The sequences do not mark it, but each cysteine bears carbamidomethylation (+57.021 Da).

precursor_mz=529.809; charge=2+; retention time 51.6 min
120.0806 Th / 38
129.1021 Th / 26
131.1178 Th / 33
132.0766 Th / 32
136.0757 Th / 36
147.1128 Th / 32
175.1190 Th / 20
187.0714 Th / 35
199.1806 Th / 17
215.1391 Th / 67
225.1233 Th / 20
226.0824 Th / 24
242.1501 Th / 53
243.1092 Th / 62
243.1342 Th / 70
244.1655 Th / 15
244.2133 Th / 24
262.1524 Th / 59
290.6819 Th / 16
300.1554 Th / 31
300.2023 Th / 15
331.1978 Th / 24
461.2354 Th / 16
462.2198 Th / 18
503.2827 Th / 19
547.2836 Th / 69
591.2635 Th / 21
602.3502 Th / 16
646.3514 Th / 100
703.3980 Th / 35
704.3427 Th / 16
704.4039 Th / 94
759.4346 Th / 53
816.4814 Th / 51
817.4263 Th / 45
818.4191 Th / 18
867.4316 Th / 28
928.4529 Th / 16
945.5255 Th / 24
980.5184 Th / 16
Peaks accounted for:
129.1021	y1-H2O
147.1128	y1
215.1391	a2
225.1233	b2-H2O
243.1342	b2
503.2827	y4
602.3502	y5
703.3980	y6
816.4814	y7
945.5255	y8
Leading candidate: IELTVEQVK [secure]
Mods: none | Elemental formula: C47H83N11O16 | Monoisotopic mass: 1057.6019 Da | Backbone bonds with an ion: 6 of 8 | Organism: Entamoeba histolytica

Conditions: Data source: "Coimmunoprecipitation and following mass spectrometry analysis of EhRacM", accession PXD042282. The biological source of the sample is Entamoeba histolytica HM-1:IMSS. Recorded for this sample: strain: HM-1:IMSS; material: trophozoites; genotype: HA-EhRacM overexpression; treatment: DSP crosslinking; medium: BIS medium; extract: anti-HA co-immunoprecipitation eluate. The peptides come from proteins digested with trypsin. Instrument used: Orbitrap Fusion Lumos.